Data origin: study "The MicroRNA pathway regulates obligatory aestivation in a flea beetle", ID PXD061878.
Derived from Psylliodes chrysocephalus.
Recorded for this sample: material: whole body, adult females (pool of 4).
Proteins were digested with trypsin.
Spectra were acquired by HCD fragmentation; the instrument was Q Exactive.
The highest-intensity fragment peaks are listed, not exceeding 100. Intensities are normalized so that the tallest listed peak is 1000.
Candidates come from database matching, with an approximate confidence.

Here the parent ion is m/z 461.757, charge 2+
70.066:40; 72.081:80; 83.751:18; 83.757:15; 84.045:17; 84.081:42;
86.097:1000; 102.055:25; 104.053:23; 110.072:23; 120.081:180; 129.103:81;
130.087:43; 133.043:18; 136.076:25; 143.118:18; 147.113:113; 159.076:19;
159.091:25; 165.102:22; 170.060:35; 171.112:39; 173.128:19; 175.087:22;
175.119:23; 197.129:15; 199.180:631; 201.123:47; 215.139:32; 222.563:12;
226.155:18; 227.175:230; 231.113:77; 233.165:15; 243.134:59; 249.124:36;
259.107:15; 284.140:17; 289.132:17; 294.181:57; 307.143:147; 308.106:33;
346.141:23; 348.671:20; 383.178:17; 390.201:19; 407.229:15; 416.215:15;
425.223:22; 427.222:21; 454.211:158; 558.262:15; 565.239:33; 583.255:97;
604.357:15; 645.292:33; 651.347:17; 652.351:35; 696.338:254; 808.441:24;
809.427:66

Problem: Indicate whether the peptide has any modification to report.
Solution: Yes. Modification(s): carbamidomethylation on C6.

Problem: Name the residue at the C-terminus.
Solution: It is lysine (K).

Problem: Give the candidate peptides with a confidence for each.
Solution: LLLEFC[+57.0215]K, 99%

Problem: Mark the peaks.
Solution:
  147.11 y1
  307.14 y2
  454.21 y3
  583.26 y4
  696.34 y5
  348.67 y5++
  809.43 y6
  227.18 b2
  129.10 y1-H2O
  130.09 y1-NH3
  289.13 y2-H2O
  565.24 y4-H2O
  199.18 a2
  215.14 int(LE-CO)
  243.13 int(LE)
  308.11 int(FC[+57.0215])
  390.20 int(LEF)
  84.05 immonium E-H2O
  84.08 immonium K-NH3
  86.10 immonium L/I
  102.06 immonium E
  120.08 immonium F
  133.04 immonium C(cam)

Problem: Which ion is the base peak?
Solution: mz=86.097; ion=immonium L/I; description=the immonium ion of leucine or isoleucine